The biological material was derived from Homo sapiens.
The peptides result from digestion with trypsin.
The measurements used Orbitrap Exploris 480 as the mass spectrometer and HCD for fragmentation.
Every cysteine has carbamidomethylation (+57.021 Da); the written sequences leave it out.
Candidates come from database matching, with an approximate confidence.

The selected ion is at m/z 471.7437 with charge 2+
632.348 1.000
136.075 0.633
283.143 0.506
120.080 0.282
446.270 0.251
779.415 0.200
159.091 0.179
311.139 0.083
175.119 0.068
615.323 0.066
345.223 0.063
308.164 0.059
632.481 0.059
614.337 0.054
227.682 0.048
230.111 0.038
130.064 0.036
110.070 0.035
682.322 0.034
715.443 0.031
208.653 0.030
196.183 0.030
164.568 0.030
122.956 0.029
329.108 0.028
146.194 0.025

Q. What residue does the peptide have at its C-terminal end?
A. The residue is arginine (R).

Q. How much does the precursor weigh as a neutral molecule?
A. (m/z − 1.00728) × 2 = 941.473 Da.

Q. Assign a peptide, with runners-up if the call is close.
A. YFWTGLR [99%]

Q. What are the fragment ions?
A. 120.080 (imm. F), 136.075 (imm. Y), 159.091 (imm. W), 175.119 (y1+), 283.143 (a2+), 308.164 (y5-NH3++), 311.139 (b2+), 345.223 (y3+), 446.270 (y4+), 614.337 (y5-H2O+), 615.323 (y5-NH3+), 632.348 (y5+), 779.415 (y6+)

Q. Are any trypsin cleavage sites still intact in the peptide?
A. None.

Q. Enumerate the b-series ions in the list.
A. b2.